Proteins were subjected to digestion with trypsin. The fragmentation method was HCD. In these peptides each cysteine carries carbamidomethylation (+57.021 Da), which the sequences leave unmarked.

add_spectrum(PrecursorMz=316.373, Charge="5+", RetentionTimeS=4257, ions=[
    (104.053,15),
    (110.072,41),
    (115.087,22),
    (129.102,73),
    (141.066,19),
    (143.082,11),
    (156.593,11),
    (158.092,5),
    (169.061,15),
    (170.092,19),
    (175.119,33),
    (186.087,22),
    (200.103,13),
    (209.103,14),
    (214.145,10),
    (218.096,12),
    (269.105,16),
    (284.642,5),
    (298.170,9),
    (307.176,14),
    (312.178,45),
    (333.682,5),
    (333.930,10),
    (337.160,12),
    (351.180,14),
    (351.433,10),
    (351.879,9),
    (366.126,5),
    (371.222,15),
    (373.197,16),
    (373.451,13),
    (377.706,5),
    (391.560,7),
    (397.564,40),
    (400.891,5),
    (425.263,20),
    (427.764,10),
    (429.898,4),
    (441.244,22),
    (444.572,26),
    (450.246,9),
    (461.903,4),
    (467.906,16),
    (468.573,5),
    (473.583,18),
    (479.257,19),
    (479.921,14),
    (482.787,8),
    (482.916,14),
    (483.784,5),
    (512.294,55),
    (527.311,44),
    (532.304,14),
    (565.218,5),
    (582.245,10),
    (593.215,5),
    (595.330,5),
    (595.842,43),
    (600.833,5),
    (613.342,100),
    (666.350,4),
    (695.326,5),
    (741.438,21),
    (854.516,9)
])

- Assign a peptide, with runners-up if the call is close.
  1) AANMHAQIKTSLHR 99%

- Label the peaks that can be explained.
  y5: 613.342
y4: 512.294
y2: 312.178
y9 2+: 527.311
y10 2+: 595.842
imm H: 110.072
y10 3+: 397.564
y1: 175.119
a2: 115.087
int. AN: 186.087
y11 3+: 441.244
y6: 741.438
y3: 425.263
y12 3+: 479.257
int. MH: 269.105
imm M: 104.053
y6 2+: 371.222
y5 2+: 307.176
int. HA: 209.103
int. AQ: 200.103
int. HAQ: 337.160
b2: 143.082
y2 2+: 156.593
y7 2+: 427.764
int. HAQI: 450.246
y9 3+: 351.879
y5-H2O 2+: 298.170
y7: 854.516
y8-H2O 2+: 482.787
y5-H2O: 595.330
y1-NH3: 158.092

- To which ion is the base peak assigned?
  At m/z 613.342 the ion is y5, which denotes the last 5 residues (TSLHR), charge 1+.

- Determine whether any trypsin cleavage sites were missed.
  The enzyme failed to cut after K9, giving a count of 1.

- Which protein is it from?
  Growth/differentiation factor 15 (GDF15, Q99988), residues 250 to 263.